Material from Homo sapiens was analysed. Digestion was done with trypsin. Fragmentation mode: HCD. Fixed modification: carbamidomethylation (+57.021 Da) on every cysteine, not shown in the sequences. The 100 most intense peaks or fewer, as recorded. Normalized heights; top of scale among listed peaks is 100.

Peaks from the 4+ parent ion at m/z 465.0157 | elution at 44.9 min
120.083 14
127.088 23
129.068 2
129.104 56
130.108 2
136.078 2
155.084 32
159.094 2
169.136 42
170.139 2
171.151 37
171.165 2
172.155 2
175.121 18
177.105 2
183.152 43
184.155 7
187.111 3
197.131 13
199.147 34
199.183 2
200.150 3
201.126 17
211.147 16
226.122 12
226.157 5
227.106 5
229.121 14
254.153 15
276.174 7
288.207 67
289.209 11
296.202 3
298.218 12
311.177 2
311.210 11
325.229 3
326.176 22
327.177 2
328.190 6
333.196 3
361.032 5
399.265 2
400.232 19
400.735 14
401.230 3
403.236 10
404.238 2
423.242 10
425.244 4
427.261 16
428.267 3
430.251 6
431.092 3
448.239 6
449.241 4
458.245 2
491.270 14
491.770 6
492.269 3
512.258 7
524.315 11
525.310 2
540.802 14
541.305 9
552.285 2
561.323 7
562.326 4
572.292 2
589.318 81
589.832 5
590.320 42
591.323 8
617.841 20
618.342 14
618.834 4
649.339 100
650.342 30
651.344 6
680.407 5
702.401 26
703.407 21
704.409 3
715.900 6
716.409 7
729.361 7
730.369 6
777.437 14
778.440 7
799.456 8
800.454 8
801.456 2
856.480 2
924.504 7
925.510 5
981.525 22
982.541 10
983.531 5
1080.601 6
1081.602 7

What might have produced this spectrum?
- VVVEPVGPVGFKPETFR, almost certain

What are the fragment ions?
175.121: y1, 423.242: y3, 552.285: y4, 649.339: y5, 777.437: y6, 924.504: y7, 981.525: y8, 491.270: y8++, 1080.601: y9, 540.802: y9++, 617.841: y11++, 715.900: y13++, 199.147: b2, 298.218: b3, 427.261: b4, 524.315: b5, 680.407: b7, 171.151: a2, 399.265: a4, 127.088: int(GP-CO), 155.084: int(GP), 169.136: int(PV-CO), 197.131: int(PV), 201.126: int(VE-CO), 226.157: int(KP), 227.106: int(EP), 229.121: int(VE), 254.153: int(PVG), 276.174: int(FK), 311.177: int(GPVG), 326.176: int(VEP), 328.190: int(VVE), 333.196: int(GFK), 425.244: int(VVEP), 430.251: int(GFKP), 120.083: imm(F), 170.139: int(PV-CO) M+1, 172.155: a2 M+1, 200.150: b2 M+1, 327.177: int(VEP) M+1, 428.267: b4 M+1, 491.770: y8++ M+1, 492.269: y8++ M+2, 541.305: y9++ M+1, 618.342: y11++ M+1, 650.342: y5 M+1, 651.344: y5 M+2, 778.440: y6 M+1, 925.510: y7 M+1, 1081.602: y9 M+1

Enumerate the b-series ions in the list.
b2, b3, b4, b5 and b7.

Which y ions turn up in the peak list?
y1, y3, y4, y5, y6, y7, y8, y9, y11 and y13.

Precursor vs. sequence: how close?
Against the calculated m/z of 465.0122, the error is +7.6 ppm.